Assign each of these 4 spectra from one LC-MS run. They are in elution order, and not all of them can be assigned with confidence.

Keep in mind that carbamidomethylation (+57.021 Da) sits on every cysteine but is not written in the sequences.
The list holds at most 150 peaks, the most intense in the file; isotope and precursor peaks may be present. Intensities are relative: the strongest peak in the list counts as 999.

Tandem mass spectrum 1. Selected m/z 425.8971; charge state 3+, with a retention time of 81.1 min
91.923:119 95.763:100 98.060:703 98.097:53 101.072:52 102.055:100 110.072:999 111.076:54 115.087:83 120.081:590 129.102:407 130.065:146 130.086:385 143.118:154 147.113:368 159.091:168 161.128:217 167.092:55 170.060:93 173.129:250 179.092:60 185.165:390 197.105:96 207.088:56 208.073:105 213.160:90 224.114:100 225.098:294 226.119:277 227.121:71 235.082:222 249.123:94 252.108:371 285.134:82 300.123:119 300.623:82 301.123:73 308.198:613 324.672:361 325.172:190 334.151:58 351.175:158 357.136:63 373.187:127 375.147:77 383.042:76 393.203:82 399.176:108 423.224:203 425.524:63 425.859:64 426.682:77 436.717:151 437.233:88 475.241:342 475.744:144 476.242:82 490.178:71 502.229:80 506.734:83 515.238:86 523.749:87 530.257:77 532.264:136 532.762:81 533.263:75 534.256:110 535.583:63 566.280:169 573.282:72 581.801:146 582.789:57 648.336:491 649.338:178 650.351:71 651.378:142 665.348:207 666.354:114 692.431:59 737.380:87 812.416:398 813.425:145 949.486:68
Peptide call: LVNHFVE(me)EFK
How sure: 70%
Competing matches: LVNHFVEE(me)FK (10%)
Too few site-determining ions to place the modification firmly.
Measured neutral mass: 1274.669 Da
Matched peaks (first sequence): [(102.06, "imm. E"), (110.07, "imm. H"), (111.08, "imm. H M+1"), (120.08, "imm. F"), (129.10, "y1-18"), (130.09, "y1-17"), (147.11, "y1"), (185.17, "a2"), (213.16, "b2"), (224.11, "int(NH-28)"), (252.11, "int(NH)"), (285.13, "int(HF)"), (351.18, "int(VNH)"), (399.18, "int(NHF)"), (423.22, "y3"), (475.24, "y7^2"), (475.74, "y7^2 M+1"), (476.24, "y7^2 M+2"), (523.75, "y8-17^2"), (532.26, "y8^2"), (532.76, "y8^2 M+1"), (533.26, "y8^2 M+2"), (566.28, "y4"), (573.28, "y9-17^2"), (581.80, "y9^2"), (665.35, "y5"), (666.35, "y5 M+1"), (812.42, "y6"), (813.43, "y6 M+1"), (949.49, "y7")]

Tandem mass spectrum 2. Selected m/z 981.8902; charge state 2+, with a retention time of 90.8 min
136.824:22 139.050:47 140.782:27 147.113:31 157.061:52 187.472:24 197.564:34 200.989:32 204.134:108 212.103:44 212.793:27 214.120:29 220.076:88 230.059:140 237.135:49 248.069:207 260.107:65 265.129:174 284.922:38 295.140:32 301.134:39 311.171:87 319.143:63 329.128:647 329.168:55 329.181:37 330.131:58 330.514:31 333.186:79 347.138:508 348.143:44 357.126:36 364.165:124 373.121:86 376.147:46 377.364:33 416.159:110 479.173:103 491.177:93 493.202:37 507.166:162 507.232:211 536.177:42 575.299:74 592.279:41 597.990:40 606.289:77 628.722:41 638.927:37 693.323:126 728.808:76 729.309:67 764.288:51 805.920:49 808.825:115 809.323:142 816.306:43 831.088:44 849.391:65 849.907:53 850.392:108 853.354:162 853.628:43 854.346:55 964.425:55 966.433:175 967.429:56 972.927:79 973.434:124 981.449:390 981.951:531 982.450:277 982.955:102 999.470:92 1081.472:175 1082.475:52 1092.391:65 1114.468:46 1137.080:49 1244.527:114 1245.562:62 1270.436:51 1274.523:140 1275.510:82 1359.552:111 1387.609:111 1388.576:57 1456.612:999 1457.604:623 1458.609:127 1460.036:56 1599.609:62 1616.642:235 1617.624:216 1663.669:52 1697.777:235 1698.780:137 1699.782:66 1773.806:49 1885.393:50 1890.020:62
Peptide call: CSVCPDYDLCSVCE(me)GK
How sure: 90%
Competing matches: none in contention
Calculated mass: 1961.7628 Da | Explained intensity: 53% | Measured neutral mass: 1961.766 Da
Matched peaks: [(147.11, "y1"), (204.13, "y2"), (220.08, "a2"), (230.06, "b2-18"), (248.07, "b2"), (260.11, "int(VC)"), (319.14, "a3"), (329.13, "b3-18"), (329.18, "y3-18"), (330.13, "b3-18 M+1"), (347.14, "b3"), (348.14, "b3 M+1"), (376.15, "int(PDY)"), (479.17, "a4"), (491.18, "int(PDYD)"), (507.17, "b4"), (536.18, "int(CPDY)"), (606.29, "y5"), (693.32, "y6"), (728.81, "y12^2"), (729.31, "y12^2 M+1"), (764.29, "int(PDYDLC)"), (808.83, "y13^2"), (809.32, "y13^2 M+1"), (853.35, "y7"), (966.43, "y8"), (967.43, "y8 M+1"), (1081.47, "y9"), (1082.48, "y9 M+1"), (1244.53, "y10"), (1270.44, "b10"), (1359.55, "y11"), (1456.61, "y12"), (1457.60, "y12 M+1"), (1458.61, "y12 M+2"), (1599.61, "y13-17"), (1616.64, "y13")]

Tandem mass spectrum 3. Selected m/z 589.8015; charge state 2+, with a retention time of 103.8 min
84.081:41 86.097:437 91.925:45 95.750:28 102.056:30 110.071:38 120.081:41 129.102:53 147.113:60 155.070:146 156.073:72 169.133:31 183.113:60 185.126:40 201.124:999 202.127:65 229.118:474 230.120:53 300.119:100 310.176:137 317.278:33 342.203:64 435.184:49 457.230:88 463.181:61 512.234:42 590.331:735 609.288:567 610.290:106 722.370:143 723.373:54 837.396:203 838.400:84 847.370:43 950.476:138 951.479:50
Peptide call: LDLDLTQFVD
How sure: 60%
Competing matches: none in contention
Measured neutral mass: 1177.588 Da
Matched peaks: [(86.10, "imm. L/I"), (120.08, "imm. F"), (201.12, "a2"), (202.13, "a2 M+1"), (229.12, "b2"), (230.12, "b2 M+1"), (342.20, "b3"), (457.23, "b4"), (609.29, "y5"), (610.29, "y5 M+1"), (722.37, "y6"), (723.37, "y6 M+1"), (837.40, "y7"), (838.40, "y7 M+1"), (950.48, "y8"), (951.48, "y8 M+1")]

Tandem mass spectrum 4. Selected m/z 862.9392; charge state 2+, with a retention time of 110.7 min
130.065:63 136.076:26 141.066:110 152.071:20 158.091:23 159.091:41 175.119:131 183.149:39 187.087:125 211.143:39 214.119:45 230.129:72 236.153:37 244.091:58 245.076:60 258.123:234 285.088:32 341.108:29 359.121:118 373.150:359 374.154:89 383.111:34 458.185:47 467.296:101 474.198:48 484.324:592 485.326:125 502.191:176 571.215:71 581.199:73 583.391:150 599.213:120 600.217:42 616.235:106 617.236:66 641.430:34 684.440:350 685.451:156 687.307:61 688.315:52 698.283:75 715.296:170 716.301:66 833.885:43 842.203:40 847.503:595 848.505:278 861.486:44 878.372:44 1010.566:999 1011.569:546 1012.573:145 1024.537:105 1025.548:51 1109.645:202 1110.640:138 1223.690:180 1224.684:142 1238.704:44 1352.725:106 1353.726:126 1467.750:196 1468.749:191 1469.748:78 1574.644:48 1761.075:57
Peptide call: unidentified
Measured neutral mass: 1723.864 Da

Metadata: The sample comes from Homo sapiens. Cleavage enzyme: trypsin. Instrument and fragmentation method: Q Exactive, HCD.